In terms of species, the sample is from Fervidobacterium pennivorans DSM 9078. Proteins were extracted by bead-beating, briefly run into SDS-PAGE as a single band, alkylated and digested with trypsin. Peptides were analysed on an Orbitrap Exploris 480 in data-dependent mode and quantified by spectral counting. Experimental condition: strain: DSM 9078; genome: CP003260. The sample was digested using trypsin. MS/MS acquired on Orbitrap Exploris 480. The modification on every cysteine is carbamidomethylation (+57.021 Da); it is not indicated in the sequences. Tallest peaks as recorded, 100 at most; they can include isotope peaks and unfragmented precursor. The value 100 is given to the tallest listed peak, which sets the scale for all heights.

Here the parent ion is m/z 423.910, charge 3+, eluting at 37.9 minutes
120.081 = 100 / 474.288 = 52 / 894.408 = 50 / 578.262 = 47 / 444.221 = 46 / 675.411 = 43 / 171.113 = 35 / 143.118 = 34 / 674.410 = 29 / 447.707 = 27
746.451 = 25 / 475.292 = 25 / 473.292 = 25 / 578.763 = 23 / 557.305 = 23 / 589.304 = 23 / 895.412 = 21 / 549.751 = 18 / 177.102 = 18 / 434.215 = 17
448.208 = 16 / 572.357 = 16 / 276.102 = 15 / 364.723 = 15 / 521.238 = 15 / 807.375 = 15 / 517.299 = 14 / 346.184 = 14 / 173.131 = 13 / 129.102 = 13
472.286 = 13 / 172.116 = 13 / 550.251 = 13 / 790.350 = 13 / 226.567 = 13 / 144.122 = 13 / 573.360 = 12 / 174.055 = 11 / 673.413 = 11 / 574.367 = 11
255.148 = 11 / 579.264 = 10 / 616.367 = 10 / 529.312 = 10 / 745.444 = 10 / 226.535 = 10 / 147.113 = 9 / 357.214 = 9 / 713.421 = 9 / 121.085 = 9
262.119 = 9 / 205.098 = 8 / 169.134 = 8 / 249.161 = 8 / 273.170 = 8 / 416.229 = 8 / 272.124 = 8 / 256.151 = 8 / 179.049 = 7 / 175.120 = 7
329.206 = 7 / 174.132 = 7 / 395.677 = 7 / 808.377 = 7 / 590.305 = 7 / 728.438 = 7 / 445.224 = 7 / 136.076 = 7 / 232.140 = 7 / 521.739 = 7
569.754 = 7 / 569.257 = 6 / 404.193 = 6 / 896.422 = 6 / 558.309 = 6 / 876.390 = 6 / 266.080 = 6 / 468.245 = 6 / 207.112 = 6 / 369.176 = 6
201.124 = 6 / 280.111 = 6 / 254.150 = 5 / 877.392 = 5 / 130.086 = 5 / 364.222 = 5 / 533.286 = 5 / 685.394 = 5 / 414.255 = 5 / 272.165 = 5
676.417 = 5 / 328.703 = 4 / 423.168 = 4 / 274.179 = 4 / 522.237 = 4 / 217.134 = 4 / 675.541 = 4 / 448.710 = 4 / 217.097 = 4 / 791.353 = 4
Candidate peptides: {"RTGELPVGDVVK": "90%"}
Chemical formula: C55H96N16O18
Theoretical neutral mass: 1268.7089 Da
Share of listed intensity explained: 14%
From protein: Probable butyrate kinase (buk, H9UAE2)
Organism: Fervidobacterium pennivorans
Observed mass: 1268.708 Da
Cleavage: one end was not made by the enzyme
Assignments: 444.22 [b(4)] | 557.31 [b(5)] | 517.30 [y(5)] | 173.13 [y(3) 2+] | 129.10 [y(1)-H2O] | 616.37 [y(6)] | 529.31 [a(5)] | 147.11 [y(1)] | 357.21 [y(7) 2+] | 713.42 [y(7)] | 416.23 [a(4)] | 445.22 [b(4) isotope] | 558.31 [b(5) isotope] | 130.09 [y(1)-NH3]